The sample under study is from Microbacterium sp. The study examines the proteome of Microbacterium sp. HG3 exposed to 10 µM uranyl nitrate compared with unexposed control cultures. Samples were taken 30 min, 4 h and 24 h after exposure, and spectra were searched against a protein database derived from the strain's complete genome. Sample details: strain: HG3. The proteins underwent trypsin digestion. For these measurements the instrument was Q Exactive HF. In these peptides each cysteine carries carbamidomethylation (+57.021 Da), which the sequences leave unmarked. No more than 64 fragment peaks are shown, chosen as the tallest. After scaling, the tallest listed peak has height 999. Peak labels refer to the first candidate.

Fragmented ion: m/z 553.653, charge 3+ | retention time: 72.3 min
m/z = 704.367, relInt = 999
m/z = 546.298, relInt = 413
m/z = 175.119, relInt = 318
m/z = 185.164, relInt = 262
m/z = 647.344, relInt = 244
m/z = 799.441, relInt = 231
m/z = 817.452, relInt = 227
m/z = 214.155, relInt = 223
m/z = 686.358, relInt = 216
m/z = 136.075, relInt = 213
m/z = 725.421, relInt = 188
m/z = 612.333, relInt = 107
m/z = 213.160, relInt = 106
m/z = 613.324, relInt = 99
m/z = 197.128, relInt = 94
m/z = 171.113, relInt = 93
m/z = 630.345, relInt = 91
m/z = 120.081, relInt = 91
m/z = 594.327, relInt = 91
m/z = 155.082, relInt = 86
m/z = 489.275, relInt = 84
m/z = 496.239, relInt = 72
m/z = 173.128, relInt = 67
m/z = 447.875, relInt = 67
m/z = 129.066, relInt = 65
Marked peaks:
175.119 y1
489.275 y5
546.298 y6
647.344 y7
704.367 y8
817.452 y9
630.345 b6
686.358 y8-H2O
799.441 y9-H2O
612.333 b6-H2O
613.324 b6-NH3
725.421 b7-H2O
214.155 a2
171.113 int(IG)
185.164 int(VL-CO)
213.160 int(VL)
Shortlist:
1. QISTTVLVIGTGGSGLR	90%
Modified residues: none
Theoretical neutral mass: 1657.9363 Da
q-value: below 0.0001
Observed mass: 1657.937 Da